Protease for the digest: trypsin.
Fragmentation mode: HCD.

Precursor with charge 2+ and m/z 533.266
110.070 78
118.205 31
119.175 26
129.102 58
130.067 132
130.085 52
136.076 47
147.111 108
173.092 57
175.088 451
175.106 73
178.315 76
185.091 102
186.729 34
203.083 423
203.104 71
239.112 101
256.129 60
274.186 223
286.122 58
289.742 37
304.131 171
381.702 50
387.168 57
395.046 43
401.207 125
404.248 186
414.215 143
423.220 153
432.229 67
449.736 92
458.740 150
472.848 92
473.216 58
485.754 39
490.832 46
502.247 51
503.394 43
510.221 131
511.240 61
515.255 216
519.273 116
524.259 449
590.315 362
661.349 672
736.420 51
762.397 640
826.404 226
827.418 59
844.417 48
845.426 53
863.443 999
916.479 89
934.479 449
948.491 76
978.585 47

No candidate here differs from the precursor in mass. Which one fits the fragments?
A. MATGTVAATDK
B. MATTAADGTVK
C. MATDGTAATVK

Answer B: MATTAADGTVK. Matched b and y ions by option: 8 for A, 12 for B and 8 for C.

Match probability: 0.99
Ion assignments: 147.111 [y1] | 404.248 [y4] | 519.273 [y5] | 590.315 [y6] | 661.349 [y7] | 762.397 [y8] | 381.702 [y8++] | 863.443 [y9] | 432.229 [y9++] | 934.479 [y10] | 203.083 [b2] | 304.131 [b3] | 129.102 [y1-H2O] | 130.085 [y1-NH3] | 502.247 [y5-NH3] | 845.426 [y9-H2O] | 423.220 [y9-H2O++] | 916.479 [y10-H2O] | 458.740 [y10-H2O++] | 286.122 [b3-H2O] | 387.168 [b4-H2O] | 175.088 [a2] | 524.259 [prec-H2O++] | 173.092 [int. AT] | 175.106 [int. TT-CO] | 185.091 [int. TT-H2O] | 203.104 [int. TT]